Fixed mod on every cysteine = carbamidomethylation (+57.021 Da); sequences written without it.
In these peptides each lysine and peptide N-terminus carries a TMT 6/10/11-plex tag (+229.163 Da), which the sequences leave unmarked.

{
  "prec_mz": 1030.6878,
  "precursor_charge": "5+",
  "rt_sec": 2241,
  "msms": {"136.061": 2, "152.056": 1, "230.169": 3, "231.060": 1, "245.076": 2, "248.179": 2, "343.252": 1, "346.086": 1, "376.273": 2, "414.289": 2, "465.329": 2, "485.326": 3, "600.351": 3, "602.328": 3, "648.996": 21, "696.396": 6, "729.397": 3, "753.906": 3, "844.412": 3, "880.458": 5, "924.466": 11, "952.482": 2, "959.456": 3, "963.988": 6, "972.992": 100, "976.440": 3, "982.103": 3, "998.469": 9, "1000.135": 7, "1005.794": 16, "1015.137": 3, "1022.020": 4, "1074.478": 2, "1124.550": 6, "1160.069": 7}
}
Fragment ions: [(230.169, "intact tag"), (231.060, "int(DD)"), (245.076, "int(DE)"), (376.273, "y1"), (602.328, "b4"), (648.996, "y14+++"), (696.396, "y9++"), (753.906, "y10++"), (880.458, "b11++"), (924.466, "y13++"), (952.482, "b13++"), (963.988, "y14-H2O++"), (972.992, "y14++"), (1124.550, "b16++"), (1160.069, "b17++")]
Possible identities:
  AVSDWIDEQEKGSSEQAES[Phospho]DNM[Oxidation]DVPPEDDSKEGAGEQK (probable, 85%)
Chemical formula: C200[13C]16H339N50[15N]4O86PS | Calculated monoisotopic mass: 5148.3690 Da | Bonds covered: 10 of 37 | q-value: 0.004

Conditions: Species of origin: Homo sapiens. Sample details: strain: NCI-H1155; material: cells; health: lung cancer cell line; dose: 1 µM; time: 3 h; extract: IMAC phosphopeptide enrichment; tmt channels: DMSO vehicle, foretinib, cabozantinib (duplicates each). Peptides were produced with trypsin as the protease. Acquisition was done on Q Exactive.